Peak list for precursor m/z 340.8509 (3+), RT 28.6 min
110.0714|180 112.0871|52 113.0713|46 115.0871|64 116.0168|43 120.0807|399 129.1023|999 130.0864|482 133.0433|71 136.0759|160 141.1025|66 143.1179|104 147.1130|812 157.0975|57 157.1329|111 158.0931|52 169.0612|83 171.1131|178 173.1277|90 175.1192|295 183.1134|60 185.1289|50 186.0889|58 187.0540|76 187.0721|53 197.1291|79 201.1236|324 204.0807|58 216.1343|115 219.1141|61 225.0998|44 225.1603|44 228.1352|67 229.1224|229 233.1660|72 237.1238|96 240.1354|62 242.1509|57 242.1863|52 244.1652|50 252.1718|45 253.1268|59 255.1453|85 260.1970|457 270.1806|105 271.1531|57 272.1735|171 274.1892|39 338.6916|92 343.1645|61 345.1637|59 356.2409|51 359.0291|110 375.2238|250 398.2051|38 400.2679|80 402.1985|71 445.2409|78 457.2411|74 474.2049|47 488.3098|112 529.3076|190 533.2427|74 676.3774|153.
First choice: SKEGMIDIK
Posterior probability: 0.99
Mods: none
Chemical formula: C43H77N11O15S
Calculated mass: 1019.5321 Da
Precursor error: -1.2 ppm
Share of listed intensity explained: 43%
Bonds covered: 7 of 8
Source protein: RAB6B, member RAS onco family (RAB6B, A0A5F9DRI8)
Protein's organism: Oryctolagus cuniculus
Neutral mass: 1019.531 Da
Interpreted peaks: 129.1023 y1-H2O; 130.0864 y1-NH3; 147.1130 y1; 216.1343 b2; 242.1863 y2-H2O; 260.1970 y2; 338.6916 y6^2; 375.2238 y3; 402.1985 b4; 488.3098 y4; 533.2427 b5; 676.3774 y6

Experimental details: The specimen is from Oryctolagus cuniculus. Recorded for this sample: material: brain-derived extracellular vesicles. Enzyme: trypsin. Instrument = Orbitrap Exploris 240.